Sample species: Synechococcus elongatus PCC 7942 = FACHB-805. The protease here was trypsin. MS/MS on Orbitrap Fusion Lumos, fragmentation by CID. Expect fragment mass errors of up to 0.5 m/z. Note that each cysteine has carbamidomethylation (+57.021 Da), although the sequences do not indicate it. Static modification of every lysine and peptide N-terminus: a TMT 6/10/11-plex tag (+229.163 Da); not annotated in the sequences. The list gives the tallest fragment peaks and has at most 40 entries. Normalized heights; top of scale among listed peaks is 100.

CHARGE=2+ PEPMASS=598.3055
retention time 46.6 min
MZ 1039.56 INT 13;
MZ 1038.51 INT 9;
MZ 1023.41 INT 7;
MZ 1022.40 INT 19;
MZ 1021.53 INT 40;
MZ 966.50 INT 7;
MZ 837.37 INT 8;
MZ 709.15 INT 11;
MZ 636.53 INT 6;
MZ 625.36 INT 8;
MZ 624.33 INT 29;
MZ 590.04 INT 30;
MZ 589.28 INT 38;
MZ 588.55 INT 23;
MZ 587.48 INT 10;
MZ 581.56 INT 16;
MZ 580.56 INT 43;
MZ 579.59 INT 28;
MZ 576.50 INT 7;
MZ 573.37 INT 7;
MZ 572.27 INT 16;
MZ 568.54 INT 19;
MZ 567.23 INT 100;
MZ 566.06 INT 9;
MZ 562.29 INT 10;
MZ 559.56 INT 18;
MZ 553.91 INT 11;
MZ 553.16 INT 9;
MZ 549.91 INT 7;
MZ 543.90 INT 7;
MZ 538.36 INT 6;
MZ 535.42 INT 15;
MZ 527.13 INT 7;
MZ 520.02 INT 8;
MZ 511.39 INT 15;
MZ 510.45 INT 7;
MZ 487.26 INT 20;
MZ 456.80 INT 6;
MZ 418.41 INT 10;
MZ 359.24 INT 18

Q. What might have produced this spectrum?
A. EQHPNADR (0.98)

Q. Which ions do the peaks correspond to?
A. 359.24: b1, 418.41: b5(2+), 487.26: b2, 511.39: b7(2+), 572.27: y5, 573.37: y5 M+1, 589.28: p-18(2+), 624.33: b3, 625.36: b3 M+1, 837.37: y7, 1021.53: b7, 1022.40: b7 M+1

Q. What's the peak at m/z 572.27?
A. The identity of the m/z 572.27 peak is y5: the last 5 residues (PNADR), charge 1+.

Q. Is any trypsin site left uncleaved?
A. No site was missed.